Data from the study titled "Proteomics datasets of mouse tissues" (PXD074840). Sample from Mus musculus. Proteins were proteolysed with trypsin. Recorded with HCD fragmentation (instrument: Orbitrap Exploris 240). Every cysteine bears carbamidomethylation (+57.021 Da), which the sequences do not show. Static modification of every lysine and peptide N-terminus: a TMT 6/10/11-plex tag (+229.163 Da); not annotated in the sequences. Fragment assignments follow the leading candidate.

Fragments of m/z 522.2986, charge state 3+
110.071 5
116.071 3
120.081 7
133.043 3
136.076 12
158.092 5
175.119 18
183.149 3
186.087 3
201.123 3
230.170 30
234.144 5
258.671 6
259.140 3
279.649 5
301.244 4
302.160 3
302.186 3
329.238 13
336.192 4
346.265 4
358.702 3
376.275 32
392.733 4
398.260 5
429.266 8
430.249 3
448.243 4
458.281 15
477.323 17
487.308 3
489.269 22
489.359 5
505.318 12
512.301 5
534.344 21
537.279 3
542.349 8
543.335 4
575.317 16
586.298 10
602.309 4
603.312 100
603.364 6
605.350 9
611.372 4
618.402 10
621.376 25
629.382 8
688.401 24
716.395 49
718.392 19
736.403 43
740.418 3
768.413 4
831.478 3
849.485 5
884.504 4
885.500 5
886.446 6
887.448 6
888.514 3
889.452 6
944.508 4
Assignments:
133.04 Imm-C(cam)
230.17 intact tag
258.67 y3-H2O²⁺
301.24 a1
302.19 y4-H2O²⁺
329.24 b1
376.28 y1
477.32 y2
489.27 b2
534.34 y3
575.32 a3
603.31 b3
603.36 y4-H2O
621.38 y4
688.40 a4
716.40 b4
718.39 y5-H2O
736.40 y5
831.48 y6-H2O
849.49 y6
944.51 b6
Match: VCNLIDSGTK - 99%
Chemical formula: C61[13C]8H119N15[15N]2O21S
Error: +2.8 ppm
Intensity explained: 64%
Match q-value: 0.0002
Protein match: Methylmalonate-semialdehyde/malonate-semialdehyde dehydrogenase [acylating], mitochondrial (Aldh6a1, Q9EQ20)
Position in protein: 367-376
Taxon: Mus musculus
Precursor neutral mass: 1563.874 Da
Residues whose order the peaks leave open: none